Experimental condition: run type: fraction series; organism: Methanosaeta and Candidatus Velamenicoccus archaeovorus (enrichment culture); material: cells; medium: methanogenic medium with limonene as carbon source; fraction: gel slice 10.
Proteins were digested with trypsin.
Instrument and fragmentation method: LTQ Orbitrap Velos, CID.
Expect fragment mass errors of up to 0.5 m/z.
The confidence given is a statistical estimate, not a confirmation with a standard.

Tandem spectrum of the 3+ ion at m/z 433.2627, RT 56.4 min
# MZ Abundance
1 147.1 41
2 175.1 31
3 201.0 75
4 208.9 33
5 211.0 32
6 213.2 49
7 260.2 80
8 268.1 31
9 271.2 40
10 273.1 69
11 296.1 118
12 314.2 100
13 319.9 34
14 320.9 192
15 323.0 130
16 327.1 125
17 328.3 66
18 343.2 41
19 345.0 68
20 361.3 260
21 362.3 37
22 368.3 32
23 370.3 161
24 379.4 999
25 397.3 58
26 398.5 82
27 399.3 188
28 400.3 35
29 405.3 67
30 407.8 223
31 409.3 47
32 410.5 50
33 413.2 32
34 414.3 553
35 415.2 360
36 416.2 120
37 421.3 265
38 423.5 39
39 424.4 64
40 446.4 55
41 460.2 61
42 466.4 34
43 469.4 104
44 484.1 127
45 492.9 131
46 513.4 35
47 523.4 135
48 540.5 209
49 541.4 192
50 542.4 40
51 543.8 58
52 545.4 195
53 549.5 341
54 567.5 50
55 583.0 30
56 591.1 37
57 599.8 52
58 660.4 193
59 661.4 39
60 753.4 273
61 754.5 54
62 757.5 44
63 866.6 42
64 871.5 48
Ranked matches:
1. VTIIGPDLKDVK - 99%
PTMs: none
Formula: C59H104N14O18
Theoretical neutral mass: 1296.7653 Da
Mass error: +0.7 ppm
Explained intensity: 27%
Backbone bonds with an ion: 8 of 11
Order not shown by the fragments: P6-L8, D10-V11
Interpreted peaks:
| m/z | ion |
|---|---|
| 147.1 | y(1) |
| 201.0 | b(2) |
| 296.1 | b(3)-H2O |
| 314.2 | b(3) |
| 343.2 | y(3)-H2O |
| 361.3 | y(3) |
| 362.3 | y(3) iso1 |
| 405.3 | b(8)²⁺ |
| 407.8 | y(7)²⁺ |
| 409.3 | b(4)-H2O |
| 469.4 | b(9)²⁺ |
| 484.1 | b(5) |
| 492.9 | y(9)²⁺ |
| 540.5 | y(10)-H2O²⁺ |
| 549.5 | y(10)²⁺ |
| 599.8 | y(11)²⁺ |
| 871.5 | y(8) |